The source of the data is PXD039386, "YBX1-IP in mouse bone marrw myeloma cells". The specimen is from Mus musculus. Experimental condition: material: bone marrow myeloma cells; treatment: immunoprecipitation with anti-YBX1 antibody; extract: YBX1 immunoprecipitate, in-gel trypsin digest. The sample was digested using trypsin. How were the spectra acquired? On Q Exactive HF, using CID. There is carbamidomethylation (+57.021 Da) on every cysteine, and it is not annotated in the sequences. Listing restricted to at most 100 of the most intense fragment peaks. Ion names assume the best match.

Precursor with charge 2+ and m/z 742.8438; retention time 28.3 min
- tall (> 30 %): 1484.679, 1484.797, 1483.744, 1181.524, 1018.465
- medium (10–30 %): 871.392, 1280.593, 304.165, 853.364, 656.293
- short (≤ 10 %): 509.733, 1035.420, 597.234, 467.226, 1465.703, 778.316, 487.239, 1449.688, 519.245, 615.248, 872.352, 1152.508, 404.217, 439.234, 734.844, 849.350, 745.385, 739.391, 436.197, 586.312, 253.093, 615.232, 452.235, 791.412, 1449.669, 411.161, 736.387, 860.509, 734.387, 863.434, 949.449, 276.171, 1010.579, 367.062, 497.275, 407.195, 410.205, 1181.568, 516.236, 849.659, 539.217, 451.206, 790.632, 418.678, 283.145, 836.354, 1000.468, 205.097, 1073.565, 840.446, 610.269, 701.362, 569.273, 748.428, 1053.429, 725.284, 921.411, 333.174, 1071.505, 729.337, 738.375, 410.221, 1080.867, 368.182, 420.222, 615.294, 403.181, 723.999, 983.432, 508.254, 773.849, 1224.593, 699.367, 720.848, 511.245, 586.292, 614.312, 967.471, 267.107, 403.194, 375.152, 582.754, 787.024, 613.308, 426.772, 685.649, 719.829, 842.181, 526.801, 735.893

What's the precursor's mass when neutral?
From (m/z − 1.00728) × 2 we get 1483.673 Da.

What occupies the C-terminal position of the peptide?
K (lysine).

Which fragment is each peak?
1484.679 = parent, 1181.524 = y10, 1018.465 = y9, 871.392 = y8, 1280.593 = y11, 304.165 = b3, 853.364 = y8-H2O, 656.293 = y6, 509.733 = y9(2+), 467.226 = b4, 519.245 = y5, 1152.508 = b10, 404.217 = y4, 439.234 = a4, 436.197 = y8(2+), 411.161 = int. SHDA, 276.171 = a3, 410.205 = int. FVY, 205.097 = b2, 333.174 = y3, 582.754 = y10-NH3(2+)

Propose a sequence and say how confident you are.
GFVYFQSHDAADK [99%]

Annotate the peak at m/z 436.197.
Peak at m/z 436.197, assigned y8(2+): the last 8 residues (QSHDAADK), charge 2+.

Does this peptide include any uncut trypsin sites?
Zero.